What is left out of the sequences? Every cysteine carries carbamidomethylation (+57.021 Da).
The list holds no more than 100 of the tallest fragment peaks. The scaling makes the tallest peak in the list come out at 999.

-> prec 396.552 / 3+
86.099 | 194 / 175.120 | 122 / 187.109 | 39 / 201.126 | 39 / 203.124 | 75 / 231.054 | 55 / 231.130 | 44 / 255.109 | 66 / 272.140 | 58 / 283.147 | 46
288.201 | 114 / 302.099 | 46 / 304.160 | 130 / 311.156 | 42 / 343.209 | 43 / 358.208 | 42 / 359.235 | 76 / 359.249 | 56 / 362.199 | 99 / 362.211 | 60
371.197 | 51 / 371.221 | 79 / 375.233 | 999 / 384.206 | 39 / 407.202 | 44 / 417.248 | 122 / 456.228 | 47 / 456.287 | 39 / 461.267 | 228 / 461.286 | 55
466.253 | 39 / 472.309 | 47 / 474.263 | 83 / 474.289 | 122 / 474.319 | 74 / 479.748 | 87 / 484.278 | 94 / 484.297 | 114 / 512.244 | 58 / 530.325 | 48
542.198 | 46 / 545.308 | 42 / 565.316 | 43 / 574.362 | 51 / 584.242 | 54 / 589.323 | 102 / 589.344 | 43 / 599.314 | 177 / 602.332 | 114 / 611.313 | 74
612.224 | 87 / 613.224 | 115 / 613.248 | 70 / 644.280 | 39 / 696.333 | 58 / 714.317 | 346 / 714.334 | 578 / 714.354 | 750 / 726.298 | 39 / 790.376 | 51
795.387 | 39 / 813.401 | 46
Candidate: DRVLDDVSIR
Estimated probability: 90%
Modified residues: none; Chemical formula: C49H86N16O18; Theoretical neutral mass: 1186.6306 Da; Intensity explained: 42%; Bonds covered: 8 of 9; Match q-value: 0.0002; From protein: Nucleosome-remodeling factor subunit BPTF (BPTF, Q12830); Protein positions: 1290-1299; Taxon: Homo sapiens; Stretches of unproven order: D1-R2
Fragment annotation:
- y3+, 375.233
- b6+, 714.334
- Imm-L/I, 86.099
- b5+, 599.314
- y1+, 175.120
- y2+, 288.201
- b4+, 484.297
- y5+, 589.323
- b2-NH3+, 255.109
- b6-H2O+, 696.333
- b2+, 272.140
- b3+, 371.197
- b7+, 813.401
- b7++, 407.202
- a3+, 343.209
- y3-NH3+, 358.208
- y4-H2O+, 456.287
- b7-H2O+, 795.387

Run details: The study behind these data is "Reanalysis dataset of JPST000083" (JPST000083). Sample: Homo sapiens. Experimental condition: strain: 414C2 induced pluripotent stem cell line; material: cells. Digested with trypsin. Acquired on TripleTOF 5600.